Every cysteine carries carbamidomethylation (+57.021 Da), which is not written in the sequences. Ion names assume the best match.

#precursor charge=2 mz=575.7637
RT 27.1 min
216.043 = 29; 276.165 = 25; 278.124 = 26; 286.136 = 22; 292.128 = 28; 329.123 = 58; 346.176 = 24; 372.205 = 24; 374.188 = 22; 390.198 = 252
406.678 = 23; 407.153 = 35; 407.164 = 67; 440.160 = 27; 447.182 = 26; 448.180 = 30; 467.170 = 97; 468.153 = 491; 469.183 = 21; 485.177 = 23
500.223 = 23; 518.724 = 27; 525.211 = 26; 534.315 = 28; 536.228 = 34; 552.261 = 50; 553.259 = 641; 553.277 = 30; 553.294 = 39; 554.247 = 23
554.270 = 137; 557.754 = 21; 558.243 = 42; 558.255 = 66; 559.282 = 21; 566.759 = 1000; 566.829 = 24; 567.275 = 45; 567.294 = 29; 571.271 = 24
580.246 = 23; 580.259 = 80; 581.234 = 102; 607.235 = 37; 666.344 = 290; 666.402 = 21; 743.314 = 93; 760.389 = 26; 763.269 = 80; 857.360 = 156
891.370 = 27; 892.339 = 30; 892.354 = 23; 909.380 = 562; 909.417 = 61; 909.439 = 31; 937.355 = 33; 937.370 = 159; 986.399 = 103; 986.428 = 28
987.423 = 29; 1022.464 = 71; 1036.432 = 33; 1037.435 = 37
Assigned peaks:
ion	m/z
precursor-H2O(2+)	566.759
y4	553.259
y6	909.380
b3-NH3	468.153
y5	666.344
y3	390.198
b6-H2O	857.360
b7-H2O	986.399
b4-NH3	581.234
b3-H2O	467.170
b5-H2O	743.314
b4-H2O	580.259
y7	1022.464
internal YNE	407.153
y4-NH3	536.228
imm Y(ph)	216.043
y6-H2O	891.370
b3	485.177
y6-NH3	892.354
ID: QIY[+79.9663]IYNEK
Estimated confidence: 0.99
PTMs: phosphorylation on Y3 | Elemental formula: C50H76N11O18P | Explained intensity: 71% | Bond coverage: 5 of 7 | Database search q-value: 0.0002 | Protein's organism: Homo sapiens | Observed mass: 1149.513 Da | Order not fixed by the main ion series: N6-K8

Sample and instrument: The sample is from Homo sapiens. Sample conditions: strain: HEK293T; material: cell lysate; extract: TiO2 phosphopeptide enrichment. Proteolytic enzyme: trypsin.